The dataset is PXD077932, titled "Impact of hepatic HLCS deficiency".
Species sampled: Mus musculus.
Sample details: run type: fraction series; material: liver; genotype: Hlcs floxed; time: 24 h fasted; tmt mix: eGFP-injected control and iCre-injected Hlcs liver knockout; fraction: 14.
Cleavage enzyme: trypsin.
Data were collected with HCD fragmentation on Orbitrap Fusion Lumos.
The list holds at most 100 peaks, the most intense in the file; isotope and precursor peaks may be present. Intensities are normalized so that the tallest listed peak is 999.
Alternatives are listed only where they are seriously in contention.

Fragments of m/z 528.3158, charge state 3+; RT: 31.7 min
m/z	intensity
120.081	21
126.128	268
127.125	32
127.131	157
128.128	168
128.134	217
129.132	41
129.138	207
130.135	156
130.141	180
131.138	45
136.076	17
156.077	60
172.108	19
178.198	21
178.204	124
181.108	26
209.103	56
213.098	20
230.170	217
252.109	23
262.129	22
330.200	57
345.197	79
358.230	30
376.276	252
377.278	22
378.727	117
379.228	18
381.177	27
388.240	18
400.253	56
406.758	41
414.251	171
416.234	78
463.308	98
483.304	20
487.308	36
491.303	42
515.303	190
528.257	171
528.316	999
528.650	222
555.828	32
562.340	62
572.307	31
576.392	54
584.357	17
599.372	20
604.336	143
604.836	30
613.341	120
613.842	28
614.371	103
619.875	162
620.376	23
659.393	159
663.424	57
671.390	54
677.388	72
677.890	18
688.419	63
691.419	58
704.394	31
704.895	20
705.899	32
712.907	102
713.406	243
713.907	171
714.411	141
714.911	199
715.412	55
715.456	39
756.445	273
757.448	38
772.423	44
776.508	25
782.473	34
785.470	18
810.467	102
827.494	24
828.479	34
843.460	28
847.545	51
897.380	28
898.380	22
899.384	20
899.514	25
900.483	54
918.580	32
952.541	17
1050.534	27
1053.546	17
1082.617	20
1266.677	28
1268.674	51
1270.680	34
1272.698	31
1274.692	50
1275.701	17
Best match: [+229.1629]-DAVVGRPPADK[+229.1629]
Reliability: 99%
Mods: a TMT 6/10/11-plex tag on the N-terminus and a TMT 6/10/11-plex tag on K11; Formula: C64[13C]8H121N17[15N]2O20; Monoisotopic mass: 1581.9244 Da; Intensity explained: 63%; Bonds covered: 10 of 10; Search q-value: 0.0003; From protein: Atlastin-3 (Atl3, Q91YH5); Taxon: Mus musculus; Order not shown by the fragments: none
Peak annotations: y1 at 376.276, y2 at 491.303, y3 at 562.340, y4 at 659.393, y4++ at 330.200, y5 at 756.445, y5++ at 378.727, y9++ at 584.357, y10++ at 619.875, b1 at 345.197, b2 at 416.234, b3 at 515.303, b4 at 614.371, b5 at 671.390, b6 at 827.494, b6++ at 414.251, b10++ at 604.336, y7-NH3 at 952.541, b6-NH3 at 810.467, a2 at 388.240, a3 at 487.308, parent+++ at 528.316, int(PPAD) at 381.177, intact tag at 230.170, reporter at 126.128, reporter at 127.125, reporter at 127.131, reporter at 128.128, reporter at 128.134, reporter at 129.132, reporter at 129.138, reporter at 130.135, reporter at 130.141, reporter at 131.138, y1 iso1 at 377.278, y5++ iso1 at 379.228, parent+++ iso1 at 528.650, b10++ iso1 at 604.836, y10++ iso1 at 620.376, y5 iso1 at 757.448